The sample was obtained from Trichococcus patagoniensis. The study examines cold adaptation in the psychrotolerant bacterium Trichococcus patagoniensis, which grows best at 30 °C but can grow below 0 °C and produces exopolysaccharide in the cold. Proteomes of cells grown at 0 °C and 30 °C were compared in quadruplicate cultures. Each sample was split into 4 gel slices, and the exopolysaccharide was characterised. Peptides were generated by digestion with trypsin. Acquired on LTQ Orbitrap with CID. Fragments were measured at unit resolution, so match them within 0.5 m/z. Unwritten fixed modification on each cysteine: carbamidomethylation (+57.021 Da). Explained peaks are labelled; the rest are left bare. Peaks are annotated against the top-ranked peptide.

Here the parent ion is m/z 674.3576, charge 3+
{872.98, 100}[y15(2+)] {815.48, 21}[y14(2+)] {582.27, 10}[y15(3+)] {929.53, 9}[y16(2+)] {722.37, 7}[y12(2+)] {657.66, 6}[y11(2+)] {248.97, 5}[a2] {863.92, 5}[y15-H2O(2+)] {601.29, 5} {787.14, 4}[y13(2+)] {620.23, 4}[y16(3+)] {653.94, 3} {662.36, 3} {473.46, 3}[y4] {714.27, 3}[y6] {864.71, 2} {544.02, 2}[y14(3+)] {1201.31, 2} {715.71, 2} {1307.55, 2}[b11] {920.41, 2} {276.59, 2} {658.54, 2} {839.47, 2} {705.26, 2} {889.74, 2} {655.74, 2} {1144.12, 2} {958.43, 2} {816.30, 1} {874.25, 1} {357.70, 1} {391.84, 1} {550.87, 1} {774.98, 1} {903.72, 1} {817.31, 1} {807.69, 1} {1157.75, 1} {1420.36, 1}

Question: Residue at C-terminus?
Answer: Arginine, R.

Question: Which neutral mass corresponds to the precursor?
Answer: (m/z − 1.00728) × 3 = 2020.051 Da.

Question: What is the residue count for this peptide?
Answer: The peptide has 17 residues.

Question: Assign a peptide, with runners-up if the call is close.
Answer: YLDGEEITKEELKQGIR
Certainty: high, 99%

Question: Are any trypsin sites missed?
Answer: 2 left uncut: after K9 and K13.

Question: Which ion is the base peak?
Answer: m/z 872.98 is assigned as y15(2+), that is, the last 15 residues (DGEEITKEELKQGIR), charge 2+.

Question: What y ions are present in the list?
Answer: y4, y6, y11, y12, y13, y14, y15 and y16.

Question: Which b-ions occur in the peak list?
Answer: b11.